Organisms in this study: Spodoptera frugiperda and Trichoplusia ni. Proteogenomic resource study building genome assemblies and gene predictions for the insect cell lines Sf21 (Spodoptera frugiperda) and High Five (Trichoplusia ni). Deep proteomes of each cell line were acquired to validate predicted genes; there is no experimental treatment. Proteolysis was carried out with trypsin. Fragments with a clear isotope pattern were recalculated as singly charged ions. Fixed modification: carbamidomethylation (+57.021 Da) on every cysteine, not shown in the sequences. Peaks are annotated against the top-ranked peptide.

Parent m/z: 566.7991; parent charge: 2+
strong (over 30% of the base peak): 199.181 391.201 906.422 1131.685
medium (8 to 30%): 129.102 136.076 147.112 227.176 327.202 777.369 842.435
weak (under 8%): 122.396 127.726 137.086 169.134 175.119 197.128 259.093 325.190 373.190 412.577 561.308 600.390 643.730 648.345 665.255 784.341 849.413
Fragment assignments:
ion	m/z
y1 +K	147.11
y3 +PM[Oxidation]	391.20
y5 +GL	561.31
y6 +S	648.35
y8 +EE	906.42
b2 +LL	227.18
y1-H2O	129.10
y3-CH4SO	327.20
y3-H2O	373.19
a2	199.18
internal-EE	259.09
Shortlist:
  LLEESGLPM[Oxidation]K (99%)
Calculated monoisotopic mass: 1131.5846 Da; Mass error: -0.8 ppm; Bond coverage: 5 of 9; Protein match: Succinate--CoA ligase [GDP-forming] subunit beta, mitochondrial (LOC113492603, A0A7E5VCC1); Protein positions: 395-404; Measured neutral mass: 1131.584 Da; Order not shown by the fragments: G6-L7, P8-M9